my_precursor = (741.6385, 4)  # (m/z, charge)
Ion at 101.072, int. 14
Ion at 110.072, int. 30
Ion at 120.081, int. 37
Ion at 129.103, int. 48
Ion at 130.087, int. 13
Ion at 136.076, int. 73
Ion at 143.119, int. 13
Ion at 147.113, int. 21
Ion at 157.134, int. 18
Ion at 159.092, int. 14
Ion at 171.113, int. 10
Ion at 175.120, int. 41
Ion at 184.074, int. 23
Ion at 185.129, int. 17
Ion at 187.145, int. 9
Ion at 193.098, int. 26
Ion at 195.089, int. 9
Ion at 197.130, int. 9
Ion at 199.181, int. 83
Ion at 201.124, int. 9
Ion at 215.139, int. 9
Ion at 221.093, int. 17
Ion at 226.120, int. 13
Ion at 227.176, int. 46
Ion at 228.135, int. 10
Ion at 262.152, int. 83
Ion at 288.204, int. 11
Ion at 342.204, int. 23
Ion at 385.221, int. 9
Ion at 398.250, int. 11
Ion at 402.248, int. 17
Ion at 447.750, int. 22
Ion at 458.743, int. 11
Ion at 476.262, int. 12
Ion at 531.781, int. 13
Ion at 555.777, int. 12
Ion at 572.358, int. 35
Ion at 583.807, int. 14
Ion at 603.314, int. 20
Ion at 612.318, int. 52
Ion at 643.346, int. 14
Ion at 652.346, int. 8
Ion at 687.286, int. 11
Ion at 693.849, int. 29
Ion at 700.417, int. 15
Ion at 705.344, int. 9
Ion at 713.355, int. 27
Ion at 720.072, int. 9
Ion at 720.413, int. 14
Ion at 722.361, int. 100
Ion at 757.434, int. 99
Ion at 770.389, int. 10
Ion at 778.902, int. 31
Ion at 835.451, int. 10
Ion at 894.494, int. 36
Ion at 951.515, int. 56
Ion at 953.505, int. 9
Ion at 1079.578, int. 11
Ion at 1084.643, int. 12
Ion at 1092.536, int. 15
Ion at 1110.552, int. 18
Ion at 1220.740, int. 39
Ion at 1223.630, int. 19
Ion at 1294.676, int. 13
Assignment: LLDYFKNDTLALIGYGSQGHGQGLNLR, probability 0.99
Mass error: -1.8 ppm; Share of listed intensity explained: 76%; Bonds covered: 18 of 26; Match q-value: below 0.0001; From protein: Ketol-acid reductoisomerase, mitochondrial (ilv-2, P38674); Location: 77-103; Organism: Neurospora crassa; Order not fixed by the main ion series: Y4-T9, Y15-G16, G23-L24
Peaks accounted for: {"y1 +R": 175.120, "y2 +L": 288.204, "y3 +N": 402.248, "y5 +GL": 572.358, "y6 +Q": 700.417, "y7 +G": 757.434, "y8 +H": 894.494, "y8++": 447.750, "y9 +G": 951.515, "y9++": 476.262, "y10 +Q": 1079.578, "y11++ +S": 583.807, "y13++ +YG": 693.849, "y14++ +G": 722.361, "y15++ +I": 778.902, "y16++ +L": 835.451, "b2 +LL": 227.176, "b3 +D": 342.204, "b9": 1110.552, "b9++": 555.777, "b10 +L": 1223.630, "b10++": 612.318, "b11 +A": 1294.676, "y3-NH3": 385.221, "y10-NH3++": 531.781, "y14-H2O++": 713.355, "y15-NH3++": 770.389, "b9-H2O": 1092.536, "b10-H2O++": 603.314, "a2": 199.181, "int(IG-CO)": 143.119, "int(LA-CO)": 157.134, "int(IG)": 171.113, "int(LA)": 185.129, "int(TL-CO)": 187.145, "int(GY-CO)": 193.098, "int(GH)": 195.089, "int(TL-H2O)": 197.130, "int(TL)": 215.139, "int(GY)": 221.093, "int(LN)": 228.135, "imm Q": 101.072, "imm H": 110.072, "imm F": 120.081, "imm Y": 136.076}

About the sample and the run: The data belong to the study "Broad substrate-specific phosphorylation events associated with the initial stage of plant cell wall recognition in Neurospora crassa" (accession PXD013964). The analysed material came from Neurospora crassa. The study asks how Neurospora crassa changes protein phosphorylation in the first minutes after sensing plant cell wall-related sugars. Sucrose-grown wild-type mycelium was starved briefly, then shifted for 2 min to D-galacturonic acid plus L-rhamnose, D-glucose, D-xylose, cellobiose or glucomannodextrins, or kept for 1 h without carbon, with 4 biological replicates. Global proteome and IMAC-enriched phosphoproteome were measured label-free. Sample details: strain: FGSC 2489; genotype: wild type; medium: Vogel's salts, pre-grown on 2% sucrose; treatment: cellobiose; dose: 0.5%; time: 2 minute. Digestion: trypsin. What were the spectra measured on? Q Exactive.